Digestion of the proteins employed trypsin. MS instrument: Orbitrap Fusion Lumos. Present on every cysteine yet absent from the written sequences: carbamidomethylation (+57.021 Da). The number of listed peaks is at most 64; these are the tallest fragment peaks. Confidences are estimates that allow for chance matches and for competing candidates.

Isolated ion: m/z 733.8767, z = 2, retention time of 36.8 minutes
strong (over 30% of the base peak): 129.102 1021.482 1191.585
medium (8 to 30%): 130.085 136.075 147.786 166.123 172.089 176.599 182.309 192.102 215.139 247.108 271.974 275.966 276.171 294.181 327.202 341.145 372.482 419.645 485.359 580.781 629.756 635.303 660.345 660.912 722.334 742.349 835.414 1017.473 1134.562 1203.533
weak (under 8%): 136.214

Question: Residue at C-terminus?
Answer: Lysine, i.e. K.

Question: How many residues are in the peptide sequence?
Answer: Its length is 13 residues.

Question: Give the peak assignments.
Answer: y1-H2O at 129.102, y1-NH3 at 130.085, b2 at 276.171, y2 at 294.181, y5 at 635.303, y12^2+ at 660.345, y6 at 722.334, y7 at 835.414, y9 at 1021.482, y10 at 1134.562, y11 at 1191.585

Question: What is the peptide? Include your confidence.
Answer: FKGLGEISPDEFK (prob. 0.99)

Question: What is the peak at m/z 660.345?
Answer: Ion: y12^2+. m/z: 660.345. Corresponds to the last 12 residues (KGLGEISPDEFK), charge 2+.

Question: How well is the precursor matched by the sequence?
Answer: The theoretical m/z is 733.8799, which gives an error of -4.4 ppm.